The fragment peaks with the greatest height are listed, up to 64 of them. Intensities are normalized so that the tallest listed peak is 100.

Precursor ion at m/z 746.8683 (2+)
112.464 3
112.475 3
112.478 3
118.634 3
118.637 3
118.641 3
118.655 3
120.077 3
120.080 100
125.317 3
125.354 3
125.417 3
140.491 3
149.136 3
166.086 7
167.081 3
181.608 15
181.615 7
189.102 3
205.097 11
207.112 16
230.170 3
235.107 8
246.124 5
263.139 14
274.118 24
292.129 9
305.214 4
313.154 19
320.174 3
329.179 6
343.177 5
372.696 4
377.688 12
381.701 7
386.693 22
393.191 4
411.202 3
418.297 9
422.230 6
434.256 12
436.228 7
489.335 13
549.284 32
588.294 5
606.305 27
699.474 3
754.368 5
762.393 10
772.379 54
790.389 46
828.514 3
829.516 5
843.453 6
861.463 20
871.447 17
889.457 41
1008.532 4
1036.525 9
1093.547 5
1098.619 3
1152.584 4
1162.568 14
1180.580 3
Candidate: [TMTpro]-EDGPSVFGSFF [99%]
Monoisotopic mass: 1491.7207 Da | Mass error: +0.9 ppm | Backbone bonds with an ion: 9 of 10 | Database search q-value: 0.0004 | Observed mass: 1491.722 Da | Peptide ends: one end was not made by the enzyme | Residues the ladder does not order: P4-S5
Ions assigned:
112.464 3 ?
112.475 3 ?
112.478 3 ?
118.634 3 ?
118.637 3 ?
118.641 3 ?
118.655 3 ?
120.077 3 ?
120.080 100 immonium F
125.317 3 ?
125.354 3 ?
125.417 3 ?
140.491 3 ?
149.136 3 ?
166.086 7 y1
167.081 3 ?
181.608 15 ?
181.615 7 ?
189.102 3 ?
205.097 11 int. FG
207.112 16 int. SF-28
230.170 3 ?
235.107 8 int. SF
246.124 5 ?
263.139 14 ?
274.118 24 int. FGS-18
292.129 9 int. FGS
305.214 4 cleaved tag
313.154 19 y2
320.174 3 ?
329.179 6 ?
343.177 5 ?
372.696 4 ?
377.688 12 ?
381.701 7 ?
386.693 22 ?
393.191 4 ?
411.202 3 ?
418.297 9 ?
422.230 6 ?
434.256 12 b1
436.228 7 ?
489.335 13 ?
549.284 32 b2
588.294 5 b3-18
606.305 27 b3
699.474 3 ?
754.368 5 ?
762.393 10 a5
772.379 54 b5-18
790.389 46 b5
828.514 3 ?
829.516 5 ?
843.453 6 ?
861.463 20 a6
871.447 17 b6-18
889.457 41 b6
1008.532 4 a7
1036.525 9 b7
1093.547 5 b8
1098.619 3 ?
1152.584 4 a9
1162.568 14 b9-18
1180.580 3 b9

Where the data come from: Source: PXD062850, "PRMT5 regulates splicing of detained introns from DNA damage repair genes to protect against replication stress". Source species: Homo sapiens. Sample conditions: material: Merkel cell carcinoma cells. Proteolysis: trypsin. Spectra from Orbitrap Eclipse, fragmentation method HCD.